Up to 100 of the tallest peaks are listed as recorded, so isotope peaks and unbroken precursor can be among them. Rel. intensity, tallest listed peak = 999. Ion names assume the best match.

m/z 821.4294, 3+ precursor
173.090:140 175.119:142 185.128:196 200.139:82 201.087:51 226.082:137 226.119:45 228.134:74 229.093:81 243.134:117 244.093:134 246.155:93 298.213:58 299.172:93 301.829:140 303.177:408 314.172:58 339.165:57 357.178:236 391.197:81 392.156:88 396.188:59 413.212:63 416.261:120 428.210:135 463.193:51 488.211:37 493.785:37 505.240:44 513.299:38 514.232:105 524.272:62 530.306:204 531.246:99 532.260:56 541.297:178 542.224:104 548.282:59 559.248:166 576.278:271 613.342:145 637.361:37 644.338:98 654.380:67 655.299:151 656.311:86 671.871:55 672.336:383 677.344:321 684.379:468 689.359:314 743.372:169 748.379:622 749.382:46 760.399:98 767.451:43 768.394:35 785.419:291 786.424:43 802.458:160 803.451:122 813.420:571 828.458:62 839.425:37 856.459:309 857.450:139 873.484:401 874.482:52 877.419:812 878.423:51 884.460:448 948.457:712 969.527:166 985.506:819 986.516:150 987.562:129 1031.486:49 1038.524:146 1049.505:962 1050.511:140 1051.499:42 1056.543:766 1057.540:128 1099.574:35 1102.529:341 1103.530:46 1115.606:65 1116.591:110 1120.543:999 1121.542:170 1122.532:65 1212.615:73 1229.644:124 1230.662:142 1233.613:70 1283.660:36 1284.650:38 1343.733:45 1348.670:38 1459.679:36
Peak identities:
1120.543 y11+
1049.505 y10+
985.506 y10-CH4SO+
877.419 y8+
1056.543 y11-CH4SO+
948.457 y9+
748.379 y7+
813.420 y8-CH4SO+
684.379 y7-CH4SO+
884.460 y9-CH4SO+
303.177 y3+
873.484 b8+
672.336 b6-NH3+
1102.529 y11-H2O+
677.344 y6+
689.359 b6+
856.459 b8-NH3+
785.419 b7-NH3+
576.278 b5+
357.178 int. IEN
530.306 y5+
185.128 b2+
1121.542 y11+ M+1
559.248 b5-NH3+
986.516 y10-CH4SO+ M+1
613.342 y6-CH4SO+
175.119 y1+
1050.511 y10+ M+1
226.082 int. EN-H2O
244.093 int. EN
1057.540 y11-CH4SO+ M+1
1229.644 b11+
416.261 y4+
243.134 int. IE
299.172 b3+
246.155 y2+
392.156 int. NNY
200.139 int. NI-CO
391.197 int. NYL
229.093 int. NN
228.134 int. NI
1212.615 b11-NH3+
1233.613 y12+
1115.606 b10+
413.212 b4+
396.188 b4-NH3+
548.282 a5+
314.172 int. AIE
298.213 int. LLA
339.165 int. IEN-H2O
874.482 b8+ M+1
878.423 y8+ M+1
201.087 int. AE
463.193 int. ANNY
1031.486 y10-H2O+
1103.530 y11-H2O+ M+1
749.382 y7+ M+1
505.240 int. NNYL
786.424 b7-NH3+ M+1
1459.679 y14-NH3+
Suggested sequence: LANNYLLAIENIATAEAM[Oxidation]NLGAR
Est. probability: 99%
Elemental formula: C106H176N30O35S
Source protein: 3-hydroxyisobutyrate dehydrogenase (SMACR_04681, A0A8S8ZUH6)
Neutral mass: 2461.266 Da
Order not fixed by the main ion series: L1-A2, L7-A8, I9-E10

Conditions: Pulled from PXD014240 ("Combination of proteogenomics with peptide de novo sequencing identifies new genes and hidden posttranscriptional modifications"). The sample under study is from Sordaria macrospora. Experimental condition: strain: R19027 (wild type); genotype: wild type; genome: PRJNA391581; material: mycelium; time: 7 days; medium: BMM liquid medium; method: trypsin digestion, pH 8. Protein cleavage by trypsin.